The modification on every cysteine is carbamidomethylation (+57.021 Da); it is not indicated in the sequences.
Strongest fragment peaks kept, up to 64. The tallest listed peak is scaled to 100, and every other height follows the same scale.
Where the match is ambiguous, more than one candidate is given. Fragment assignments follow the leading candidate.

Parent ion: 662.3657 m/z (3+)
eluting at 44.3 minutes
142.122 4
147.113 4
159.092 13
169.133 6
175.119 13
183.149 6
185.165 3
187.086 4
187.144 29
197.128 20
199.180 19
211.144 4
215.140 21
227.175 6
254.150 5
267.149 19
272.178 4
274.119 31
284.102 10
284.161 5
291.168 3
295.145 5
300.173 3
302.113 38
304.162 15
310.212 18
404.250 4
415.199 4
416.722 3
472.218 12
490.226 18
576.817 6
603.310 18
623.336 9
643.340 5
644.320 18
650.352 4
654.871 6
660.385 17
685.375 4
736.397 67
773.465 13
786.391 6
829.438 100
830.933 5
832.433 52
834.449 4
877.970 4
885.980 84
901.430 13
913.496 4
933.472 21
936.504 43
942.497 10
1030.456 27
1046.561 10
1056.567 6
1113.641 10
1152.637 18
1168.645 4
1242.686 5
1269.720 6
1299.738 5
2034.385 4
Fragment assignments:
159.09	Imm-W
175.12	y1
187.14	a2
197.13	b2-H2O
199.18	internal-LL-CO
215.14	b2
227.18	internal-LL
272.18	internal-LW-CO
300.17	internal-LW
304.16	y2
310.21	b3-H2O
415.20	y3-H2O
472.22	y4-H2O
490.23	y4
576.82	y10^2
603.31	y5
654.87	y11^2
736.40	y12^2
829.44	y13^2
885.98	y14^2
913.50	b7-NH3
936.50	y15^2
1152.64	y10
Candidate sequences:
#1 ITLWYRPPELLLGEER (99%)
Chemical formula: C93H145N23O25; Precursor mass error: -1.5 ppm; Intensity explained: 57%; Backbone bonds with an ion: 10 of 15

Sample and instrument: Species: Homo sapiens. Conditions of this sample: run type: fraction series; strain: Hep3B; material: cells; health: hepatocellular carcinoma; method: Q Exactive, data-dependent LC-MS/MS; fraction: fraction 16. Ion dissociation was performed by HCD.